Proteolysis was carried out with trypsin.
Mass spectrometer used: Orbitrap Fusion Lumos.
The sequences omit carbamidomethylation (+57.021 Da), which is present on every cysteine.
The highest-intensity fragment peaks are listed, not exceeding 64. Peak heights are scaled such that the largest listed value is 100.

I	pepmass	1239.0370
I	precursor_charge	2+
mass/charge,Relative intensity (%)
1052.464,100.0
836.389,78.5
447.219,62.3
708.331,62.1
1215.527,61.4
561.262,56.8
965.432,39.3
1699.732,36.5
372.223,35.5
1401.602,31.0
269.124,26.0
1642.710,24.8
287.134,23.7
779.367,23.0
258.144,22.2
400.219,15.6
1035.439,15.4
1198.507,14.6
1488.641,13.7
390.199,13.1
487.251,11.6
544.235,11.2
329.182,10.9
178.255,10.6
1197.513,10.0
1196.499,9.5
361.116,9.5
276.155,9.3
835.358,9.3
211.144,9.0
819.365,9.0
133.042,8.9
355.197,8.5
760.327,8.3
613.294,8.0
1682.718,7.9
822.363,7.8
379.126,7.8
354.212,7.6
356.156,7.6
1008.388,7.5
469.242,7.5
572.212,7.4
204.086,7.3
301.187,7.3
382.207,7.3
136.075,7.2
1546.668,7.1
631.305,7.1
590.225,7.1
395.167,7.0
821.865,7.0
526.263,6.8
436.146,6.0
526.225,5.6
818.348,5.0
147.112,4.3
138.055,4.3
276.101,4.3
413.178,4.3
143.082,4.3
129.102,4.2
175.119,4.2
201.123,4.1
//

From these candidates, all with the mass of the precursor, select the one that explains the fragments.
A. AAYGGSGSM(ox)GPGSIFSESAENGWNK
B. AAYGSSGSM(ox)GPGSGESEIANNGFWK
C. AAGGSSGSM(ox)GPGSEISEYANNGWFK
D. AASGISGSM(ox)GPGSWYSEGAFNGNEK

Candidate D, AASGISGSM(ox)GPGSWYSEGAFNGNEK. Matches among the b and y ions: 2 for A, 3 for B, 4 for C and 22 for D.

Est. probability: 0.99
Fragment annotation: y10 at 1052.464 | y8 at 836.389 | y4 at 447.219 | y6 at 708.331 | y11 at 1215.527 | y5 at 561.262 | y9 at 965.432 | y16 at 1699.732 | a5 at 372.223 | y12 at 1401.602 | b4-H2O at 269.124 | y15 at 1642.710 | b4 at 287.134 | y7 at 779.367 | y2-H2O at 258.144 | b5 at 400.219 | y10-NH3 at 1035.439 | y11-NH3 at 1198.507 | y13 at 1488.641 | y3 at 390.199 | b6 at 487.251 | y5-NH3 at 544.235 | internal ASGI at 329.182 | y11-H2O at 1197.513 | y2 at 276.155 | b10 at 835.358 | y8-NH3 at 819.365 | b9-H2O at 760.327 | b8-H2O at 613.294 | y16-NH3 at 1682.718 | y15^2+ 13C at 822.363 | internal SGSM(ox) at 379.126 | b6-H2O at 469.242 | b5-H2O at 382.207 | immonium Y at 136.075 | b8 at 631.305 | y15^2+ at 821.865 | b7-H2O at 526.263 | y1 at 147.112 | b2 at 143.082 | y1-H2O at 129.102 | internal IS at 201.123